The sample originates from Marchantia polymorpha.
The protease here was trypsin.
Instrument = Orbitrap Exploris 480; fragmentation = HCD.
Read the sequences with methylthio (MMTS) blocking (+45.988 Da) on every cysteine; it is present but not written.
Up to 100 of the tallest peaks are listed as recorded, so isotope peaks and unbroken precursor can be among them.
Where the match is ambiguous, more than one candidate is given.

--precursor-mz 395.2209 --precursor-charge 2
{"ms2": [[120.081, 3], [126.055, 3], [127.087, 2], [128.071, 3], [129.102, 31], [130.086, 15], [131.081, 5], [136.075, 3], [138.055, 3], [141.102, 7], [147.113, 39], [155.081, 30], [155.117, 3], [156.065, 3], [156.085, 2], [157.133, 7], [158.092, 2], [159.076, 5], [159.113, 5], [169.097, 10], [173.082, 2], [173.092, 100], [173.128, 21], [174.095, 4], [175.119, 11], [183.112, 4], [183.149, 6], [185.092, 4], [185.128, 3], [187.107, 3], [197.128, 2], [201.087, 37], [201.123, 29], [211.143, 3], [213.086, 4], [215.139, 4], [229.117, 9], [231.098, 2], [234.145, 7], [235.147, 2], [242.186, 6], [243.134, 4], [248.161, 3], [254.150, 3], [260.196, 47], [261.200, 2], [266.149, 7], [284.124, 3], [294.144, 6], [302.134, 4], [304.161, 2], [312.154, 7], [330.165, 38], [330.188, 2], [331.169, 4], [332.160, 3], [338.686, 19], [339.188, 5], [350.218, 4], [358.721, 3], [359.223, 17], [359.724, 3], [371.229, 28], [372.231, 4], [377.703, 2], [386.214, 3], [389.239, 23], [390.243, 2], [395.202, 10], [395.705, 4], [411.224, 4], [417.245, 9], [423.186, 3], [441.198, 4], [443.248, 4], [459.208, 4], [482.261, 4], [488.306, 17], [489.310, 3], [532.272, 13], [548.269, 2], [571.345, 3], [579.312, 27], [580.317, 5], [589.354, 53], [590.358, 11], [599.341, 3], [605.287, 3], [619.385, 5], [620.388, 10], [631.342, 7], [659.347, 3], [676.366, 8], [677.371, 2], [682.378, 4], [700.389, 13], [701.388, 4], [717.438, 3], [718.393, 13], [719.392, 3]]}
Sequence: AETVELK 99%
Modified residues: none; Chemical formula: C34H60N8O13; Monoisotopic mass: 788.4280 Da; Error: -0.9 ppm; Share of listed intensity explained: 63%; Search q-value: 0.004; Taxon: Marchantia polymorpha; Observed mass: 788.427 Da; Order taken from the database: none
Ion assignments:
129.10  y1-H2O
130.09  y1-NH3
147.11  y1
173.09  a2
173.13  internal TV-CO
174.10  a2 isotope
183.11  internal TV-H2O
201.09  b2
201.12  internal TV
213.09  internal ET-H2O
215.14  internal EL-CO
229.12  internal VE
231.10  internal ET
242.19  y2-H2O
243.13  internal EL
260.20  y2
261.20  y2 isotope
284.12  b3-H2O
302.13  b3
312.15  internal ETV-H2O
330.17  internal ETV
331.17  internal ETV isotope
371.23  y3-H2O
372.23  y3-H2O isotope
386.21  precursor-H2O 2+
389.24  y3
390.24  y3 isotope
443.25  internal TVEL
459.21  internal ETVE
488.31  y4
489.31  y4 isotope
571.35  y5-H2O
589.35  y5
590.36  y5 isotope
700.39  y6-H2O
701.39  y6-H2O isotope
718.39  y6
719.39  y6 isotope